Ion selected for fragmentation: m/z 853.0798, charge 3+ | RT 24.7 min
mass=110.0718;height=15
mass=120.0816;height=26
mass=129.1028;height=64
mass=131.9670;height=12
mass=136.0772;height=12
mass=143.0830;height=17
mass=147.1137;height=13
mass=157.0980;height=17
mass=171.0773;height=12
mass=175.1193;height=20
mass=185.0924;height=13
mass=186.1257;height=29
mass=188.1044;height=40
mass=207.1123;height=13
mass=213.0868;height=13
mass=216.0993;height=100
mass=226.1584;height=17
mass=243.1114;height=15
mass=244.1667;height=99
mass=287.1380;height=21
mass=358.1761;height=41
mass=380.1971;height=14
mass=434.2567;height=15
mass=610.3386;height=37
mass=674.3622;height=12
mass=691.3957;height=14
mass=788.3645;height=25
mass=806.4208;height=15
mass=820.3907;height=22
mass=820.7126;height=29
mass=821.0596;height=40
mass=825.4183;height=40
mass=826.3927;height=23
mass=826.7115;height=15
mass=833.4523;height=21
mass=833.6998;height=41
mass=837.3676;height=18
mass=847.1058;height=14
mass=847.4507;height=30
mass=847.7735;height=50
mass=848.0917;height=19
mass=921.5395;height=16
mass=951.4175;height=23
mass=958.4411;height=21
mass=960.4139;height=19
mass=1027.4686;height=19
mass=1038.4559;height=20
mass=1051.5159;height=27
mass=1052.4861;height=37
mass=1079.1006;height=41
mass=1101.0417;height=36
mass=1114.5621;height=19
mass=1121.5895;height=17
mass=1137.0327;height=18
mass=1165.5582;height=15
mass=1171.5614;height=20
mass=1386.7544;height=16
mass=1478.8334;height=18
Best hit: NTAAVGKPQM(ox)GGTYLTYWQDDPK
ID confidence: 90%
Precursor mass error: +8.6 ppm
Intensity explained: 38%
From protein: Periplasmic oligopeptide-binding protein (DEACI_1014, A0A8S0WWL1)
Position in protein: 43-65
Protein's organism: Acididesulfobacillus acetoxydans
Annotated peaks: y1 147.1137 | y2 244.1667 | y6 788.3645 | y7 951.4175 | y8 1052.4861 | y9 1165.5582 | y16(2+) 958.4411 | y21(2+) 1171.5614 | b2 216.0993 | b3 287.1380 | b4 358.1761 | y1-18 129.1028 | y2-18 226.1584 | y14-17(2+) 837.3676 | a2 188.1044 | immonium Y 136.0772

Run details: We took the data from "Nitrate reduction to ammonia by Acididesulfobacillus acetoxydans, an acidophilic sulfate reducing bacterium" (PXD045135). The sample is from Acididesulfobacillus acetoxydans. Recorded for this sample: strain: DSM 29876; material: cells; medium: anoxic basal medium with glycerol and yeast extract; time: mid-exponential phase; treatment: sulfate as electron acceptor (20 mM sulfate). Digestion protease: trypsin. The instrument was Orbitrap Exploris 480, and the fragmentation method was HCD.